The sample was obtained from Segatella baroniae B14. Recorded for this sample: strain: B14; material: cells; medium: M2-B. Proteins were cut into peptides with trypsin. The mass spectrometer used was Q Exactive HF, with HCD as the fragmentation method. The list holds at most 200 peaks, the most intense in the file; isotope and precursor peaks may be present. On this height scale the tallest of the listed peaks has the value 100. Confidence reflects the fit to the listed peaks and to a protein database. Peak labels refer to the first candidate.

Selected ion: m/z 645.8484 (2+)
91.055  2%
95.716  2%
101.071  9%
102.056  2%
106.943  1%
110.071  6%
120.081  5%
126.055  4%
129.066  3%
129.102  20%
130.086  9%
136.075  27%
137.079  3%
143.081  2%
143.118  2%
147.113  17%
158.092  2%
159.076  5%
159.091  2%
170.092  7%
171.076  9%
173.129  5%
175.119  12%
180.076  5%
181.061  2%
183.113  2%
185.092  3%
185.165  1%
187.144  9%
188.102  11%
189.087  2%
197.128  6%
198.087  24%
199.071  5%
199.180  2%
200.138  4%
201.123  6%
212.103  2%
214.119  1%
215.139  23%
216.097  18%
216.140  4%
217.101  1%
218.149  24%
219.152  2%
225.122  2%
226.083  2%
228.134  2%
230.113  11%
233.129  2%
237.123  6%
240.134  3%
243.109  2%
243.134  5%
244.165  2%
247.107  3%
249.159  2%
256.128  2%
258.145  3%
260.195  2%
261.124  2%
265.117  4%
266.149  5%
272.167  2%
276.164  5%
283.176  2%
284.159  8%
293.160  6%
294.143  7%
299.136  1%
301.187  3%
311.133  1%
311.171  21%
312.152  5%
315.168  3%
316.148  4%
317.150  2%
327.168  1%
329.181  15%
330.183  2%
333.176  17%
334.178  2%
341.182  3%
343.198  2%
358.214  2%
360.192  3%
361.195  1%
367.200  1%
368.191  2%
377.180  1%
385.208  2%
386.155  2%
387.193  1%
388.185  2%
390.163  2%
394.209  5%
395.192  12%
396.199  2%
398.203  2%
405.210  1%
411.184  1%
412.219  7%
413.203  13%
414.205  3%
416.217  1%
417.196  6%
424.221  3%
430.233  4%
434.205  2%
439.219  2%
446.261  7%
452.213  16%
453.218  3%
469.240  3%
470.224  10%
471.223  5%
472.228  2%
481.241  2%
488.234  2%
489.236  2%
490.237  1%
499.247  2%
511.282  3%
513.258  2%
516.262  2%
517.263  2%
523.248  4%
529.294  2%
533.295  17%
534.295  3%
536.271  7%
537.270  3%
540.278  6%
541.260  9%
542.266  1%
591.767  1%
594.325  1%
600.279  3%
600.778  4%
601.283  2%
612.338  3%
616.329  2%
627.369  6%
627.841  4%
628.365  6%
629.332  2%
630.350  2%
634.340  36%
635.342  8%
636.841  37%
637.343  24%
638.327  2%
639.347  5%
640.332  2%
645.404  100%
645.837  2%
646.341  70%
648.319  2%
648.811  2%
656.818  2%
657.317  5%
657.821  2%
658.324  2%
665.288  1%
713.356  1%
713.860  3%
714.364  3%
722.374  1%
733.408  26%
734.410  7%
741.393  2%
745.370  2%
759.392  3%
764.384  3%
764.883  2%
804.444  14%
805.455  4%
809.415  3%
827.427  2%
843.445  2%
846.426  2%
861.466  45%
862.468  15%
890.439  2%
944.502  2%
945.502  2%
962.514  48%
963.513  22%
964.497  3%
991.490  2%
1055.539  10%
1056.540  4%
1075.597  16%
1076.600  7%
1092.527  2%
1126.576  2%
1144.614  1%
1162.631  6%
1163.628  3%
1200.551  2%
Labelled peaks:
147.11,y1 +K
218.15,y2 +A
333.18,y3 +D
446.26,y4 +I
533.30,y5 +S
634.34,y6 +T
733.41,y7 +V
804.44,y8 +A
861.47,y9 +G
962.51,y10 +T
1075.60,y11 +I
1162.63,y12 +S
216.10,b2 +QS
329.18,b3 +I
430.23,b4 +T
129.10,y1-H2O
130.09,y1-NH3
200.14,y2-H2O
201.12,y2-NH3
315.17,y3-H2O
316.15,y3-NH3
516.26,y5-NH3
616.33,y6-H2O
394.21,y8-NH3^2
944.50,y10-H2O
529.29,y11-H2O^2
1144.61,y12-H2O
198.09,b2-H2O
199.07,b2-NH3
311.17,b3-H2O
312.15,b3-NH3
412.22,b4-H2O
413.20,b4-NH3
469.24,b5-H2O
470.22,b5-NH3
540.28,b6-H2O
541.26,b6-NH3
639.35,b7-H2O
640.33,b7-NH3
827.43,b9-H2O
1055.54,b11-H2O
1126.58,b12-H2O
101.07,a1
188.10,a2
301.19,a3
636.84,precursor-H2O^2
129.07,int GA
159.08,int TG
171.08,int TS-H2O
187.14,int IT-CO
189.09,int TS
197.13,int IT-H2O
212.10,int TGA-H2O
215.14,int IT
228.13,int GAV
230.11,int TGA
343.20,int ITGA
417.20,int TSID
216.14,int IT iso1
217.10,b2 iso1
219.15,y2 iso1
317.15,y3-NH3 iso1
330.18,b3 iso1
334.18,y3 iso1
414.21,b4-NH3 iso1
471.22,b5-NH3 iso1
472.23,b5-NH3 iso2
534.30,y5 iso1
542.27,b6-NH3 iso1
635.34,y6 iso1
637.34,precursor-H2O^2 iso1
734.41,y7 iso1
805.46,y8 iso1
862.47,y9 iso1
945.50,y10-H2O iso1
963.51,y10 iso1
1056.54,b11-H2O iso1
1076.60,y11 iso1
1163.63,y12 iso1
Candidate peptides:
1. QSITGAVTSIDAK (99%)
Calculated mass: 1289.6827 Da
Intensity explained: 58%
Cleavages seen: 12 of 12
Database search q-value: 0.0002
Protein: Putative RagA protein (PBR_0001, D8DXH1)
Position in protein: 108-120
Protein's organism: Segatella baroniae
Order not fixed by the main ion series: none